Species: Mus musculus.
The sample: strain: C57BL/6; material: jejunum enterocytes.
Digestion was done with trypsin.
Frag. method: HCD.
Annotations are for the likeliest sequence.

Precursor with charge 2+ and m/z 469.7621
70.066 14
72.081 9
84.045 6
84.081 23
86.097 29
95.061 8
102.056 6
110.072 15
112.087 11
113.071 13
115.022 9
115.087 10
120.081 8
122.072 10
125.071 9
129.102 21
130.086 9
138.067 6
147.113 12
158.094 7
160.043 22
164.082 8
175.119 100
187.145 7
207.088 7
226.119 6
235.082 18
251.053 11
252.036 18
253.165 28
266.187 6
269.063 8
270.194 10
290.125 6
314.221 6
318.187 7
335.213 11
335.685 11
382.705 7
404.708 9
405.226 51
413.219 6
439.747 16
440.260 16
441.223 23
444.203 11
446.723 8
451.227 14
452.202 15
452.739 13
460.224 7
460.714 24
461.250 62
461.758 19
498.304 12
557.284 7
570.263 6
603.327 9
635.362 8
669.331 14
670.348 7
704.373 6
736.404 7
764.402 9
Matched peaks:
* 175.119 = y1
* 441.223 = y3
* 570.263 = y4
* 669.331 = y5
* 413.219 = y6++
* 270.194 = b2
* 498.304 = b4
* 635.362 = b5
* 318.187 = b5++
* 764.402 = b6
* 382.705 = b6++
* 158.094 = y1-NH3
* 404.708 = y6-NH3++
* 253.165 = b2-NH3
* 461.250 = precursor-NH3++
* 72.081 = immonium V
* 84.045 = immonium E-H2O
* 86.097 = immonium L/I
* 102.056 = immonium E
* 110.072 = immonium H
* 112.087 = immonium R-NH3
Best hit: LRVEHER (secure, 99%)
PTMs: none | Elemental formula: C39H67N15O12 | Theoretical neutral mass: 937.5094 Da | Precursor error: +0.3 ppm | Intensity explained: 42% | Protein: Kinesin-1 heavy chain (Kif5b, Q61768) | Residues: 747-753 | Organism: Mus musculus | Order not fixed by the main ion series: none